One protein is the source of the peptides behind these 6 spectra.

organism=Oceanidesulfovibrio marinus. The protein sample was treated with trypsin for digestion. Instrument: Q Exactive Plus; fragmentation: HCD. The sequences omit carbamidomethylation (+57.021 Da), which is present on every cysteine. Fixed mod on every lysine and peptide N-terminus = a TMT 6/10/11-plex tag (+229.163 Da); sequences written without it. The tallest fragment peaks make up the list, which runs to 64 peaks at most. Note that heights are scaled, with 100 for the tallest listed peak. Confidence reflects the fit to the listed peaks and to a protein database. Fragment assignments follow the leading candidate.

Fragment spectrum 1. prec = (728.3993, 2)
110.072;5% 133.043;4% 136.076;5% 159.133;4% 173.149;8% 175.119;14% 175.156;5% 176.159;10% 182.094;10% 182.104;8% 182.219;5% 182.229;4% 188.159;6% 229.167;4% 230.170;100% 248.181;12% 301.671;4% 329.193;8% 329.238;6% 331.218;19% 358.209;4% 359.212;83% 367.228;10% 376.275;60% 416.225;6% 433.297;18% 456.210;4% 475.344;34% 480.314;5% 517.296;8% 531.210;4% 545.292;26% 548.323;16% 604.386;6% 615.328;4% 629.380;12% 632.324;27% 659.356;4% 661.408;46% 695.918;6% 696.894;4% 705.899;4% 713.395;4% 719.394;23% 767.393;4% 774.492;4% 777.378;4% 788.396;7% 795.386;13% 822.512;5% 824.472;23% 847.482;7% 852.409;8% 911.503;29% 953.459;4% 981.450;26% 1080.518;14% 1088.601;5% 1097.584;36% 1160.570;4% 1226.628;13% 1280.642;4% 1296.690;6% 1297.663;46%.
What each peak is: 376.275 y1, 475.344 y2, 604.386 y3, 661.408 y4, 824.472 y5, 911.503 y6, 1097.584 y7, 359.212 b1, 545.292 b2, 632.324 b3, 795.386 b4, 852.409 b5, 981.450 b6, 1080.518 b7, 777.378 b4-H2O, 331.218 a1, 517.296 a2, 767.393 a4, 953.459 a6, 719.394 precursor-H2O++, 136.076 immonium Y, 230.170 intact tag
Sequences that fit:
1. EWSYGEVK: secure, 99%

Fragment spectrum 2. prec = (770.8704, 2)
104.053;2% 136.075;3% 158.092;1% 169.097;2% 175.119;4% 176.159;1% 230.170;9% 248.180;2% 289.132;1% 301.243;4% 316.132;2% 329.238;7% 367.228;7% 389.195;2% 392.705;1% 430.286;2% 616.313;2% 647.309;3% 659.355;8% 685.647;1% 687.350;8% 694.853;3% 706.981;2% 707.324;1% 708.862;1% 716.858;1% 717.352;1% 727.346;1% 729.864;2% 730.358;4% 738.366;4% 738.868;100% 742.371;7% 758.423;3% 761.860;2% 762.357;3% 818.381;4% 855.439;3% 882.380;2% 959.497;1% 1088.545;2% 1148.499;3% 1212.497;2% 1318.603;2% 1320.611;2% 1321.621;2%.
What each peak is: 175.119 y1, 882.380 y7, 1212.497 y10, 329.238 b1, 430.286 b2, 659.355 b4, 758.423 b5, 959.497 b7, 1088.545 b8, 158.092 y1-NH3, 289.132 y2-NH3, 389.195 y3-CH4SO, 818.381 y7-CH4SO, 1148.499 y10-CH4SO, 301.243 a1, 738.868 precursor-CH4SO++, 761.860 precursor-H2O++, 762.357 precursor-NH3++, 104.053 immonium M, 230.170 intact tag
Sequences that fit:
1. VTNDVSNEM[+15.9949]MR: probable, 90%
2. VTNDVSNEMM[+15.9949]R: outside chance, 10%
The site of the modification is ambiguous.

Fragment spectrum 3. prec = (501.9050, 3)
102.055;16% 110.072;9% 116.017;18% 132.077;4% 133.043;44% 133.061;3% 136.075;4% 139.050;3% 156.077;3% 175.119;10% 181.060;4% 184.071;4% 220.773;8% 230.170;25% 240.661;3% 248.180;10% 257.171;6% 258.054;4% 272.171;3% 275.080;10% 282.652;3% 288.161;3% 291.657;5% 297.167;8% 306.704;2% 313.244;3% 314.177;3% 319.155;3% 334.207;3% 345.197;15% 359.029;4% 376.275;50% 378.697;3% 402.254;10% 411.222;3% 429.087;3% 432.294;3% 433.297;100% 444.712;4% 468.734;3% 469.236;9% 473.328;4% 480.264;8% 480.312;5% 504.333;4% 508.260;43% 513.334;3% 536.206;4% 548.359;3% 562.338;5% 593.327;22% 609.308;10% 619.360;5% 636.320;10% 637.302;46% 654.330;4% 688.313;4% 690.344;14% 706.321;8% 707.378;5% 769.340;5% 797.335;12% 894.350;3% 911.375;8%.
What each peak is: 376.275 y1, 433.297 y2, 593.327 y3, 297.167 y3++, 345.197 b1, 508.260 b2, 637.302 b3, 797.335 b4, 911.375 b5, 690.344 y4-NH3, 894.350 b5-NH3, 480.264 a2, 609.308 a3, 769.340 a4, 275.080 internal-CN, 102.055 immonium E, 133.043 immonium C(cam), 136.075 immonium Y, 230.170 intact tag
Sequences that fit:
1. DYECNCGK: secure, 99%

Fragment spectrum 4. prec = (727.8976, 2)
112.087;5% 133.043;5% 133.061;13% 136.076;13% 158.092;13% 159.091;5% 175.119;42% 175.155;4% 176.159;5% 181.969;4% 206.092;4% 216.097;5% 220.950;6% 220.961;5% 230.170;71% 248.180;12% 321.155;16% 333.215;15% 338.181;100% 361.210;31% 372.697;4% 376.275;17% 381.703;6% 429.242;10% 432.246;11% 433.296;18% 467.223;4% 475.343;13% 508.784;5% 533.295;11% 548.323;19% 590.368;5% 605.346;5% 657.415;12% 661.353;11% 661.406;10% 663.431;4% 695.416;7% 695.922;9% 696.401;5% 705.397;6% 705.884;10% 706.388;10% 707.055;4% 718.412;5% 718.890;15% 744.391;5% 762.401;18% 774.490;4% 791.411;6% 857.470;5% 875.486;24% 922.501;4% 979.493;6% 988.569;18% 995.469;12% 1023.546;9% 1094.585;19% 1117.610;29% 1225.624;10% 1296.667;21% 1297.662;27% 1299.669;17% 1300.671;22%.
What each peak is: 175.119 y1, 338.181 y2, 467.223 y3, 922.501 y7, 1023.546 y8, 1094.585 y9, 361.210 b1, 432.246 b2, 533.295 b3, 661.353 b4, 762.401 b5, 875.486 b6, 988.569 b7, 1117.610 b8, 158.092 y1-NH3, 321.155 y2-NH3, 744.391 b5-H2O, 857.470 b6-H2O, 333.215 a1, 718.890 precursor-H2O++, 112.087 immonium R-NH3, 136.076 immonium Y, 230.170 intact tag
Sequences that fit:
1. MATQTIIEYR: secure, 99%

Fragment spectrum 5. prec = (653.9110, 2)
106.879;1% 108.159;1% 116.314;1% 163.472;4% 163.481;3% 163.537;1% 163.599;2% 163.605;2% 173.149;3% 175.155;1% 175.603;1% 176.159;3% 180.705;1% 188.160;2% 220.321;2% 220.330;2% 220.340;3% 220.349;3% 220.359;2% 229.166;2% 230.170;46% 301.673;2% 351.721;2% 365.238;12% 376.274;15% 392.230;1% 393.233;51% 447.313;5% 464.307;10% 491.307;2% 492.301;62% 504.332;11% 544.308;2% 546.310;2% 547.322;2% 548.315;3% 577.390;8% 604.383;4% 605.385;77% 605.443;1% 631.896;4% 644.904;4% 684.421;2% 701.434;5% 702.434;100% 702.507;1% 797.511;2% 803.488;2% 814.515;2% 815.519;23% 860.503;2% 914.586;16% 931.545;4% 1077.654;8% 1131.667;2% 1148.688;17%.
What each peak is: 376.274 y1, 447.313 y2, 504.332 y3, 351.721 y5++, 815.519 y6, 914.586 y7, 393.233 b1, 492.301 b2, 605.385 b3, 702.434 b4, 803.488 b5, 860.503 b6, 931.545 b7, 797.511 y6-H2O, 684.421 b4-H2O, 365.238 a1, 464.307 a2, 577.390 a3, 644.904 precursor-H2O++, 230.170 intact tag
Sequences that fit:
1. YVLPTGAK: secure, 99%

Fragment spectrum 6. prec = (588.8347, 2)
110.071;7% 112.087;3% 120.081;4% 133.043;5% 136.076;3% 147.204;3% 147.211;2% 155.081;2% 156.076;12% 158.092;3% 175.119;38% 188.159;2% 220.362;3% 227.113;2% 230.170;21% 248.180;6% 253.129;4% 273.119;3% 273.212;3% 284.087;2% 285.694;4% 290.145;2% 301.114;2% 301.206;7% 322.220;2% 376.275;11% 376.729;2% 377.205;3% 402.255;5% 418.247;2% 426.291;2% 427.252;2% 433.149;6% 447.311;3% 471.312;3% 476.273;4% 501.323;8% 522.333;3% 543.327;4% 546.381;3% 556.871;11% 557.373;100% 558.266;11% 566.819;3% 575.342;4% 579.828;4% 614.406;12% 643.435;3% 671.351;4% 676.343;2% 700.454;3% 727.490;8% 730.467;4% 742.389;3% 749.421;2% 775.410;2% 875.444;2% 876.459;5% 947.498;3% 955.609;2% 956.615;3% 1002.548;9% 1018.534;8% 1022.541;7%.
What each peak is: 175.119 y1, 290.145 y2, 676.343 y5, 775.410 y6, 876.459 y7, 301.206 b1, 402.255 b2, 501.323 b3, 614.406 b4, 727.490 b5, 1002.548 b7, 158.092 y1-NH3, 273.119 y2-NH3, 433.149 y3-NH3, 273.212 a1, 579.828 precursor-H2O++, 112.087 immonium R-NH3, 133.043 immonium C(cam), 230.170 intact tag
Sequences that fit:
1. ATVILCDR: secure, 99%

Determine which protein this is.
DNA-directed RNA polymerase subunit beta' (rpoC, A0A6P1ZI03).

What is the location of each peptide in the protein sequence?
EWSYGEVK (37-44), DYECNCGK (72-79), ATVILCDR (609-616), VTNDVSNEMMR (682-692), YVLPTGAK (989-996), MATQTIIEYR (1050-1059).

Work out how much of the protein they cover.
The protein has 1384 residues and they cover 53 of them (4%).